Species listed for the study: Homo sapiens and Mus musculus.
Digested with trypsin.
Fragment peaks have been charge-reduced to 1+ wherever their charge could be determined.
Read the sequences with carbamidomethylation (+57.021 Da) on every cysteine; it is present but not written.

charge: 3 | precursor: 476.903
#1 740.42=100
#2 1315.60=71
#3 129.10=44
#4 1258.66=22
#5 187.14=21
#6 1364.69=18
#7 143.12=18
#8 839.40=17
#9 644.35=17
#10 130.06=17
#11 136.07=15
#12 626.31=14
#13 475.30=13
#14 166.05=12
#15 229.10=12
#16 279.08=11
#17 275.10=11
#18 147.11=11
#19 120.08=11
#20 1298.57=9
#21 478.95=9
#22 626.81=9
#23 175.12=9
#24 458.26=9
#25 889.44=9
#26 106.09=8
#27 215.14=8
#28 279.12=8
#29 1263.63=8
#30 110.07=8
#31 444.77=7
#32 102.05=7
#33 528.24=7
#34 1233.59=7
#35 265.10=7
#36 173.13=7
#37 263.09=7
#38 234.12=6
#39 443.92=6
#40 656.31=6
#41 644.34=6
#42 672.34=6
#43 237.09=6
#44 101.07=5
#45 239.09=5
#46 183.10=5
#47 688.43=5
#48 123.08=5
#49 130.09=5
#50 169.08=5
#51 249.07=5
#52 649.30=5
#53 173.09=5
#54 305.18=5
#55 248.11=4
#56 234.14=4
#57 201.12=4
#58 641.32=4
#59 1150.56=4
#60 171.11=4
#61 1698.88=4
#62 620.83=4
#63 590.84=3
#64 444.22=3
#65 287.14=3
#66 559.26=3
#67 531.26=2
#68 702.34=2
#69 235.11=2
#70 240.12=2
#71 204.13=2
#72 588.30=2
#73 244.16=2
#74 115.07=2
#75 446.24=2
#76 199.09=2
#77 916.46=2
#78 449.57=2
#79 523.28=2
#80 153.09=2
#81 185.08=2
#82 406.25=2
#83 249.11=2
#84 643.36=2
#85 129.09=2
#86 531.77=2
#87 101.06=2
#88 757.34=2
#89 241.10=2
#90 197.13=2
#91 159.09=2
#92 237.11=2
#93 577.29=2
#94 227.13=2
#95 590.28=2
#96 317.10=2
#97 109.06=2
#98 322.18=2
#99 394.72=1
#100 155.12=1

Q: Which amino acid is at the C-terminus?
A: That is methionine (M).

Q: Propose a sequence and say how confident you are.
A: ISREWTQKYAM[Oxidation]
Confidence: 0.99
Other possibilities: -

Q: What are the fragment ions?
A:
imm Q: 101.07
imm E: 102.05
imm Y: 136.07
imm W: 159.09
y1: 166.05
y2-CH4SO: 173.09
a2: 173.13
b2: 201.12
y2: 237.09
y4: 528.24
b9-NH3^2: 588.30
a5: 644.35
y10-H2O^2: 649.30
y5: 656.31
b5: 672.34
y6: 757.34
b10: 1263.63
y10-NH3: 1298.57
y10: 1315.60

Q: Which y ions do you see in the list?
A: y1, y2, y4, y5, y6 and y10.

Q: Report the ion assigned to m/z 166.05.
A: The signal at m/z 166.05 is annotated y1: the last residue (M), charge 1+.

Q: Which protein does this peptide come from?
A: Ubiquitin-conjugating enzyme E2 D3 (UBE2D3, P61077, Homo sapiens), residues 137 to 147 (shared; other genes: 1).